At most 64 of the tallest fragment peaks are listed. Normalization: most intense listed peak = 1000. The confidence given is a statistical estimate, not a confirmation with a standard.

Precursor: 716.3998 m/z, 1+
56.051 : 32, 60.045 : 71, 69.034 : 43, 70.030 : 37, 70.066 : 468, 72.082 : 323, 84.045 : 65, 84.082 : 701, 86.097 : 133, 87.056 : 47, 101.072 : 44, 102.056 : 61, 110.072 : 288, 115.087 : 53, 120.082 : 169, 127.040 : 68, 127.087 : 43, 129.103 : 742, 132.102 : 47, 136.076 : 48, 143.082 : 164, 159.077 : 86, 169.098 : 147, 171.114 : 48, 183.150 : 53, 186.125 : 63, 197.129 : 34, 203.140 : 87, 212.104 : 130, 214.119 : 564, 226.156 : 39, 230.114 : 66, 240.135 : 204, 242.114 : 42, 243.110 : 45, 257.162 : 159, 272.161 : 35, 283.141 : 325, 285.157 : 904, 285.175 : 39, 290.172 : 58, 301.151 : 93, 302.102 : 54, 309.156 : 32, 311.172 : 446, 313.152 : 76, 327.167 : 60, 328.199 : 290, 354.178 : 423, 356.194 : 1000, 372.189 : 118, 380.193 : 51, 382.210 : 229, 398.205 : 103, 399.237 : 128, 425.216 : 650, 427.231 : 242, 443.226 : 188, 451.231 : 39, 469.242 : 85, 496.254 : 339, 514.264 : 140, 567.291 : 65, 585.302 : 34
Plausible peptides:
* SAAAAAAAL (0.85)
Chemical formula: C30H53N9O11; Share of listed intensity explained: 37%; Cleavages seen: 7 of 8; Measured neutral mass: 715.393 Da; Stretches of unproven order: S1-A2
Fragment annotation: 132.102 (y1), 203.140 (y2), 159.077 (b2), 230.114 (b3), 301.151 (b4), 372.189 (b5), 443.226 (b6), 514.264 (b7), 585.302 (b8), 283.141 (b4-H2O), 354.178 (b5-H2O), 425.216 (b6-H2O), 496.254 (b7-H2O), 567.291 (b8-H2O), 60.045 (a1), 214.119 (internal AAA), 285.157 (internal AAAA), 86.097 (imm. L/I)

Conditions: The sample was prepared from Homo sapiens. Sample details: strain: HAP1; material: cultured cells; extract: HLA class I immunopeptides (W6/32 immunoprecipitation). Digestion protocol: none (no protease). Instrument: Q Exactive HF; fragmentation: HCD.